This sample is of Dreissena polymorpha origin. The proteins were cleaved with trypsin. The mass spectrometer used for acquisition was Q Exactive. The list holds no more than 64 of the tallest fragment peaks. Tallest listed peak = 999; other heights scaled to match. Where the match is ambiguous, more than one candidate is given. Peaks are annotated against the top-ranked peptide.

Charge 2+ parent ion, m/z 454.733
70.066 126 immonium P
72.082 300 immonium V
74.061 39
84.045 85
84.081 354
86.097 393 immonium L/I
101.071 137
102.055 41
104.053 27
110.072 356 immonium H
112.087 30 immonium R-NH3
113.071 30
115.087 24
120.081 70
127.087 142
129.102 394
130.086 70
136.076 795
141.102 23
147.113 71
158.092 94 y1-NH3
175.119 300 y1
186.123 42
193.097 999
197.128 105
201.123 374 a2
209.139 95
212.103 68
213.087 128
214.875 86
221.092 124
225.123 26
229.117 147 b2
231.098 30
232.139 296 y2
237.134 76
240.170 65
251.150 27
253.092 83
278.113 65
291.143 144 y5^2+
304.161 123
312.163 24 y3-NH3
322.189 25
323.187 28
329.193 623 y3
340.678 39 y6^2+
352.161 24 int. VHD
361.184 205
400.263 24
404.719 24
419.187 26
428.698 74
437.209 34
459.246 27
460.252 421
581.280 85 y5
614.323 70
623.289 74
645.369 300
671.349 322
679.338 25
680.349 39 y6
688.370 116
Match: DIVHDPGR (0.90)
Modified residues: none | Molecular formula: C38H61N13O13 | Calculated mass: 907.4512 Da | Bond coverage: 5 of 7 | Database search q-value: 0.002 | Protein match: Large ribosomal subunit protein uL2 (DPMN_139097, A0A9D4G8E8) | Organism: Dreissena polymorpha | Residues whose order the peaks leave open: D1-I2, H4-D5